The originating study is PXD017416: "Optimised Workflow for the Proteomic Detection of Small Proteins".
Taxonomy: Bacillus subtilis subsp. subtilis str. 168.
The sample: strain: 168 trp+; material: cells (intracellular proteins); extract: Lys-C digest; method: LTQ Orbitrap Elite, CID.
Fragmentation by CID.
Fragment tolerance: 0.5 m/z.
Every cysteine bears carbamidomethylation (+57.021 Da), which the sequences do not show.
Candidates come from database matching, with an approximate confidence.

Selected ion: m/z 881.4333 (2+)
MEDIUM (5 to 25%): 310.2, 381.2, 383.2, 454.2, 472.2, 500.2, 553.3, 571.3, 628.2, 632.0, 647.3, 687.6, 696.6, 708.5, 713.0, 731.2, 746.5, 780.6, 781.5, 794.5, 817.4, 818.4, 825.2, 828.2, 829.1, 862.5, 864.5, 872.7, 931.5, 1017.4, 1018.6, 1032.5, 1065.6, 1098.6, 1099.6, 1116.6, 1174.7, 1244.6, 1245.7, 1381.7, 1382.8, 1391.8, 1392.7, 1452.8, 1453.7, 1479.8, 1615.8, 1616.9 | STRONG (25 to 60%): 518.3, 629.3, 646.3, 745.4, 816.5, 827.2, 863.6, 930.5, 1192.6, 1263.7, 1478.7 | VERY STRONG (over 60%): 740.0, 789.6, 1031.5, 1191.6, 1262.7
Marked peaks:
- 740.0: y13++
- 789.6: y14++
- 1191.6: y10
- 1262.7: y11
- 1031.5: y9
- 646.3: y5
- 1192.6: y10 iso1
- 930.5: y8
- 816.5: y7
- 518.3: y4
- 745.4: y6
- 1263.7: y11 iso1
- 1478.7: y13
- 629.3: y5-NH3
- 632.0: y11++
- 780.6: y14-H2O++
- 1032.5: y9 iso1
- 1453.7: b14 iso1
- 1452.8: b14
- 1017.4: b10
- 1381.7: b13
- 931.5: y8 iso1
- 1116.6: b11
- 1616.9: b15 iso1
- 696.6: y12++
- 381.2: y3
- 1479.8: y13 iso1
- 1615.8: b15
- 628.2: y5-H2O
- 1244.6: b12
- 571.3: b6
- 647.3: y5 iso1
- 746.5: y6 iso1
- 310.2: y2
- 1099.6: b11-NH3
- 817.4: y7 iso1
- 872.7: parent-H2O++
- 1382.8: b13 iso1
- 1018.6: b10 iso1
- 1098.6: b11-H2O
- 553.3: b6-H2O
- 472.2: a5
Call: IAVSEACTNAVQHAYK
Conf.: 99%
Other candidates: none found
Mods: only the fixed ones; Monoisotopic mass: 1760.8516 Da; Precursor mass error: +0.3 ppm; Cleavages seen: 14 of 15; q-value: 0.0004; Protein: Serine-protein kinase RsbW (rsbW, P17904); Organism: Bacillus subtilis; Order not fixed by the main ion series: I1-A2